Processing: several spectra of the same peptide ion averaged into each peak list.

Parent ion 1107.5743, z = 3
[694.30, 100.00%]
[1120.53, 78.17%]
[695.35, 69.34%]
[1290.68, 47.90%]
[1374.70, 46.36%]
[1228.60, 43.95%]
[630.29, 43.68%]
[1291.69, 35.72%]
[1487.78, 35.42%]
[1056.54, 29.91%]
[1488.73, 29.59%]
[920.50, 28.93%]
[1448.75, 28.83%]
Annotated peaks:
* 694.30 = y6
* 920.50 = y8
* 1120.53 = y10
* 1290.68 = y12
* 1448.75 = y14
* 1374.70 = b13
* 1487.78 = b14
* 1291.69 = y12 isotope
* 1488.73 = b14 isotope
Peptide call: VVGGTLADHTYLFLGAGEAGTGIAELIALEM[+15.9949]SK (low, 60%) / another sequence or form (low, 40%)

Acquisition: The sample originates from Zea mays. Precursor fragmentation: HCD. MS2 resolution: low (0.5 m/z tolerance).